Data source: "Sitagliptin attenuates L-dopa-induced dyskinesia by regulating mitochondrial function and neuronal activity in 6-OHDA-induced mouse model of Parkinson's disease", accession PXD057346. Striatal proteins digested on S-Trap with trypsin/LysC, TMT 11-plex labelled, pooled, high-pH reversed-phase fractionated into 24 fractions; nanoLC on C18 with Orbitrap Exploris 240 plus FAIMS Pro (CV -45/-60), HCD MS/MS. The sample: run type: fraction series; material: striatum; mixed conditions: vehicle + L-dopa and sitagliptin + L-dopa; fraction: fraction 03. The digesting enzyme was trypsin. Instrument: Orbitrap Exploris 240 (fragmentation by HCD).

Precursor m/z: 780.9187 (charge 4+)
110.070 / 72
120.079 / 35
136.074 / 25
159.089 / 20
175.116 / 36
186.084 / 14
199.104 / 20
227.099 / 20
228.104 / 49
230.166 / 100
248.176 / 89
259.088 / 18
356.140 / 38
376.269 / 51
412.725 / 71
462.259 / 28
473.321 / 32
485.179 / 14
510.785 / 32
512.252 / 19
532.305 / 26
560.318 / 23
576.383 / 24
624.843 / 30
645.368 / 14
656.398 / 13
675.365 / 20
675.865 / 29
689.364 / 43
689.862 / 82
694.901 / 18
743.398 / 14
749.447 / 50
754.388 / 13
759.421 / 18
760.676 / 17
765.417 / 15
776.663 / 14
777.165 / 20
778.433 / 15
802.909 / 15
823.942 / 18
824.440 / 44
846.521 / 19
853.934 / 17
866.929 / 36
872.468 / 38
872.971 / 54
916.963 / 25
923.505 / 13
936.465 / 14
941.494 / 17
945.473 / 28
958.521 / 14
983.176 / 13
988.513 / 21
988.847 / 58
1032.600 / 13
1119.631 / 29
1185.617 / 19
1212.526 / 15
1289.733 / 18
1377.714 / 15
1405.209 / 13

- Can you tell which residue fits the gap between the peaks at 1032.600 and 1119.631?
  Measured gap 87.031 versus residue mass 87.032: a match to serine (S).

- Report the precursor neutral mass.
  The neutral mass is 3119.646 Da, from (m/z − 1.00728) × 4.

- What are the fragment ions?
  y1 +R = 175.116 | y6 = 846.521 | y7 +W = 1032.600 | y8 +S = 1119.631 | y8++ = 560.318 | y10 +GI = 1289.733 | y10++ = 645.368 | y11++ +V = 694.901 | y12++ +E = 759.421 | y13++ +E = 823.942 | y14++ +P = 872.468 | b5++ = 532.305 | b7++ +GQ = 624.843 | b8 +E = 1377.714 | b8++ = 689.364 | b11++ +PEE = 866.929 | b13-NH3++ = 936.465 | precursor-NH3++++ = 776.663 | int EPE = 356.140 | int EPEE = 485.179 | Imm-F = 120.079 | Imm-W = 159.089 | tag ion = 230.166 | y14++ isotope = 872.971

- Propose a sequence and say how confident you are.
  1. [TMT6plex]-AFK[TMT6plex]EEGQEPEEVGISWGAVSK[TMT6plex]R	99%